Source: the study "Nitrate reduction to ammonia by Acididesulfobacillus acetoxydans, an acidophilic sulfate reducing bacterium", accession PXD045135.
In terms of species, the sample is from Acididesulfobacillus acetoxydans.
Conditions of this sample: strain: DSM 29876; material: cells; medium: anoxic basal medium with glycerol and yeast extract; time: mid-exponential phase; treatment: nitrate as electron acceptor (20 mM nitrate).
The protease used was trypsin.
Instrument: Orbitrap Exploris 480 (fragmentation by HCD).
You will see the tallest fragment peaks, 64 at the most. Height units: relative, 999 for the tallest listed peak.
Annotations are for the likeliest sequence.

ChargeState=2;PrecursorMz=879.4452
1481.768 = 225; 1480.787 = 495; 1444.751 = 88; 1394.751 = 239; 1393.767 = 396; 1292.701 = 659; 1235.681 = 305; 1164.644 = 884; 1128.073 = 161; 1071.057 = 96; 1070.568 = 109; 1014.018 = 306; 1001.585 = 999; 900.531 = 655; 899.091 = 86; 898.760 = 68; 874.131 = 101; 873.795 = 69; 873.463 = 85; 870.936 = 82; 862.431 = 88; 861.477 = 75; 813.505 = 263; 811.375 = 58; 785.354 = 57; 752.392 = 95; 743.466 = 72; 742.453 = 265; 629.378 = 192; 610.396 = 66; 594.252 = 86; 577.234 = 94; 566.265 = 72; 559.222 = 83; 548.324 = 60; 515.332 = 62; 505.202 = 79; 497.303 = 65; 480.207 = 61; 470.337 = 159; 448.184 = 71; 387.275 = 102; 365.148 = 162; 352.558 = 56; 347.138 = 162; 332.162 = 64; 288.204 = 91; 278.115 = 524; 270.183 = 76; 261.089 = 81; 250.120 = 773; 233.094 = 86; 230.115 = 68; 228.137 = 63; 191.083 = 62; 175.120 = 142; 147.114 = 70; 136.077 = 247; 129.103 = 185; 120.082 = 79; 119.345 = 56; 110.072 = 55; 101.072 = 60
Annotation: y1 at 175.120, y2 at 288.204, y3 at 387.275, y4 at 515.332, y5 at 629.378, y6 at 742.453, y7 at 813.505, y8 at 900.531, y9 at 1001.585, y10 at 1164.644, y11 at 1235.681, y12 at 1292.701, y13 at 1393.767, y14 at 1480.787, b2 at 278.115, b3 at 365.148, b6 at 594.252, b2-NH3 at 261.089, b3-H2O at 347.138, b4-H2O at 448.184, b5-H2O at 505.202, b6-NH3 at 577.234, a2 at 250.120, prec-NH3²⁺ at 870.936, int(LN) at 228.137, int(TGA) at 230.115, imm. Q at 101.072, imm. Y at 136.077
Best match: NYSTGAYTSALNQVIR
Assignment confidence: firm
Other contenders: none found
Chemical formula: C76H120N22O26
Calculated mass: 1756.8744 Da
Precursor mass error: +0.8 ppm
Bonds covered: 14 of 15
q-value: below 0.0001
Protein match: Electron transfer flavoprotein subunit alpha (DEACI_0460, A0A8S0WVS4)
Protein positions: 72-87
Species: Acididesulfobacillus acetoxydans
Order not fixed by the main ion series: N1-Y2